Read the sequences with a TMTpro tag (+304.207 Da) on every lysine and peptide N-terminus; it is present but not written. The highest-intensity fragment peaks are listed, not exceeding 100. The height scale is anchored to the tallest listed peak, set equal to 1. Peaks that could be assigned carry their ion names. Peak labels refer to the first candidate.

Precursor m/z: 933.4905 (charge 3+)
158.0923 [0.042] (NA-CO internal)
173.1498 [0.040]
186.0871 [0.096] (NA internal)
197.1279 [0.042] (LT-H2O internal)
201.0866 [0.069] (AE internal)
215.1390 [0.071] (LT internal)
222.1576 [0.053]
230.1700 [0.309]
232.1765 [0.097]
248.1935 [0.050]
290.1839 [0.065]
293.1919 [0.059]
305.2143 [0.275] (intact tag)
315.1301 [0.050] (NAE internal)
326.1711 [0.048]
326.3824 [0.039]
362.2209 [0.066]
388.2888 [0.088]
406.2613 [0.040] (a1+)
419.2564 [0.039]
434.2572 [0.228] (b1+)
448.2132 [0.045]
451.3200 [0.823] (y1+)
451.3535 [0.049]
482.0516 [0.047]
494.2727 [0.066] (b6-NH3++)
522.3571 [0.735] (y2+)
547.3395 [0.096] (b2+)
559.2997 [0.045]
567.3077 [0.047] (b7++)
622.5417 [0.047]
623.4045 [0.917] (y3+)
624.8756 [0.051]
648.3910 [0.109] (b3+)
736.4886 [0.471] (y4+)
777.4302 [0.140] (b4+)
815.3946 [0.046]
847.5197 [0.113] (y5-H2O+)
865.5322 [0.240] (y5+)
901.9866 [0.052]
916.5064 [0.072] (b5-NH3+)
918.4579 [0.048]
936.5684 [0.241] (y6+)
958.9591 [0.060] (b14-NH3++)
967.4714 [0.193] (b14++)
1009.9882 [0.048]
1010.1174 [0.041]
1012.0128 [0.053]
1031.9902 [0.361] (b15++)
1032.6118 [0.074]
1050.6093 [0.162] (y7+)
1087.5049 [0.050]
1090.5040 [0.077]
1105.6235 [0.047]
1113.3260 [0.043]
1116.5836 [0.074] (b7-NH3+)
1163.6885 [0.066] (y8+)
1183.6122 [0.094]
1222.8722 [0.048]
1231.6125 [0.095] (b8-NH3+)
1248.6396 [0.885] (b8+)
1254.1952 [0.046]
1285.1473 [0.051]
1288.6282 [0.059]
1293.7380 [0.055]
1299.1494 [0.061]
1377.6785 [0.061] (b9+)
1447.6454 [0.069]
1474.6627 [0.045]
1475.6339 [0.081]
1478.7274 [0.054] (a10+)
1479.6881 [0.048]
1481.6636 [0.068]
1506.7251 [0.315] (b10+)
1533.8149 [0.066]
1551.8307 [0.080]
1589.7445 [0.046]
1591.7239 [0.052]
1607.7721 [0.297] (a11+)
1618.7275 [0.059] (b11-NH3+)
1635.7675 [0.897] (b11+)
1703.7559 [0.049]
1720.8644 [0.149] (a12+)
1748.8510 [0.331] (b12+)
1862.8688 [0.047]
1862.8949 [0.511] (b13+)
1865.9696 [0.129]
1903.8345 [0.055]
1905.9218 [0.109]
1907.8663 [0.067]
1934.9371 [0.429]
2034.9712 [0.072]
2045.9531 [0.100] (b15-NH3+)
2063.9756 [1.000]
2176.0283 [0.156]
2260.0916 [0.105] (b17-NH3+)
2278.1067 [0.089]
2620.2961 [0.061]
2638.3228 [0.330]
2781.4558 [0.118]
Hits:
* ELTERAEDEEEINAELTAK (99%)
Modified residues: only the fixed ones | Calculated monoisotopic mass: 2797.4478 Da | Precursor mass error: +0.7 ppm | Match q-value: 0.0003 | Protein: Myosin-4 (Myh4, Q5SX39) | Location: 925-943

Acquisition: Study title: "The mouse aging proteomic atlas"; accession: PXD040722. Taxon: Mus musculus. Sample conditions: strain: C57BL/6J; genotype: wild type; mixed in run: ages 6, 15, 24 and 30 months. The peptides result from digestion with trypsin. Instrument = Orbitrap Fusion Lumos.